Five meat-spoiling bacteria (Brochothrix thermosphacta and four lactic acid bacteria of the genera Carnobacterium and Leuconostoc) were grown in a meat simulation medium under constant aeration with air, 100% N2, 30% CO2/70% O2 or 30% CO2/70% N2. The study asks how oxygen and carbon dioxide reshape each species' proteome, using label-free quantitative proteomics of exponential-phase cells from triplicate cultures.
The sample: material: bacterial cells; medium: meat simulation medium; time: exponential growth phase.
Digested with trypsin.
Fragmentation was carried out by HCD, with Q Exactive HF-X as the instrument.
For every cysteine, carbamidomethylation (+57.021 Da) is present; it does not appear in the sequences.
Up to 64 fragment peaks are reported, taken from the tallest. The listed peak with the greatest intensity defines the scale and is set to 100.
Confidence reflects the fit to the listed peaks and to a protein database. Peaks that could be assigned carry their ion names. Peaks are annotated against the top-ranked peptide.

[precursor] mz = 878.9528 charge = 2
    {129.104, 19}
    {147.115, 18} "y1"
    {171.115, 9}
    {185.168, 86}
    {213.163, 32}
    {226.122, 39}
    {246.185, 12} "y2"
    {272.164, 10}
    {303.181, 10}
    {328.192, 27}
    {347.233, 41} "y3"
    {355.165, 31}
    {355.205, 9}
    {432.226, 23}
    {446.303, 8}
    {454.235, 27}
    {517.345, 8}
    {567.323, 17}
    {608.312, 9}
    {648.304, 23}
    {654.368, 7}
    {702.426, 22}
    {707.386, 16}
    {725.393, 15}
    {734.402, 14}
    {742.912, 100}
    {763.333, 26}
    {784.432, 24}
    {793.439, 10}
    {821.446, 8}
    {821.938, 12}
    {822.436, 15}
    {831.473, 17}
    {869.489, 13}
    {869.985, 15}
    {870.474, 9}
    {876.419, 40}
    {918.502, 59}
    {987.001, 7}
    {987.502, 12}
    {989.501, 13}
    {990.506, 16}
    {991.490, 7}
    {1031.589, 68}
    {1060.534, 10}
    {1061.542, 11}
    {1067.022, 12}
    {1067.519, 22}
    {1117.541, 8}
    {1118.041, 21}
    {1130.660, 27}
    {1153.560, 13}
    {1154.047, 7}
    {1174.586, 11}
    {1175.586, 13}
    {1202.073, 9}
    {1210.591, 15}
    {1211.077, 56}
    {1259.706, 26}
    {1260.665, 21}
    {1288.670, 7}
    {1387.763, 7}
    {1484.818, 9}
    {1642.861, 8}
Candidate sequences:
* AADDFYDKVLASNTVK (0.60)
* anything else (0.40)
Observed mass: 1755.891 Da